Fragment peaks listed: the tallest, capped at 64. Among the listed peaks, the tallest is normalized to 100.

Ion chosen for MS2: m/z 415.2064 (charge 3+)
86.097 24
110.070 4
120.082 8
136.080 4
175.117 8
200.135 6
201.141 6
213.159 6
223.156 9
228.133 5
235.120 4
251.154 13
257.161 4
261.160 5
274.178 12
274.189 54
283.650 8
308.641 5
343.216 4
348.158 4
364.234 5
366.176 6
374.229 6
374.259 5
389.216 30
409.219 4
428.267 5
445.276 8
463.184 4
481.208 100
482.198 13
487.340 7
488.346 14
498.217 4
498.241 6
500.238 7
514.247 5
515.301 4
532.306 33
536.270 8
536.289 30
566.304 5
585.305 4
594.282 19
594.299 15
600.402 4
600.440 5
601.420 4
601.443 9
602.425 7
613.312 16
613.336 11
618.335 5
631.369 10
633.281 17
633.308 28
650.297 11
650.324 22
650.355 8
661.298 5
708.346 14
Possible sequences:
1. HLDDINFDVR: 99%
Mass error: -1.5 ppm; Bonds covered: 8 of 9; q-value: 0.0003; Organism: Homo sapiens; Observed mass: 1242.597 Da; Order not fixed by the main ion series: H1-L2
Ion assignments:
86.097 24 Imm-L/I
110.070 4 Imm-H
120.082 8 Imm-F
136.080 4 ?
175.117 8 y1
200.135 6 ?
201.141 6 ?
213.159 6 ?
223.156 9 a2
228.133 5 int(IN)
235.120 4 ?
251.154 13 b2
257.161 4 y2-NH3
261.160 5 ?
274.178 12 ?
274.189 54 y2
283.650 8 ?
308.641 5 ?
343.216 4 ?
348.158 4 ?
364.234 5 ?
366.176 6 b3
374.229 6 ?
374.259 5 ?
389.216 30 y3
409.219 4 ?
428.267 5 ?
445.276 8 ?
463.184 4 ?
481.208 100 b4
482.198 13 ?
487.340 7 ?
488.346 14 ?
498.217 4 ?
498.241 6 ?
500.238 7 ?
514.247 5 ?
515.301 4 ?
532.306 33 ?
536.270 8 ?
536.289 30 y4
566.304 5 ?
585.305 4 ?
594.282 19 b5
594.299 15 ?
600.402 4 ?
600.440 5 ?
601.420 4 ?
601.443 9 ?
602.425 7 ?
613.312 16 ?
613.336 11 ?
618.335 5 ?
631.369 10 ?
633.281 17 ?
633.308 28 y5-NH3
650.297 11 ?
650.324 22 y5
650.355 8 ?
661.298 5 ?
708.346 14 b6

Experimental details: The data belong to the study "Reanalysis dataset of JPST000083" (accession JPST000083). Biological source: Homo sapiens. Sample details: strain: 414C2 induced pluripotent stem cell line; material: cells. Protease used: trypsin. The experiment used TripleTOF 5600 as its mass spectrometer.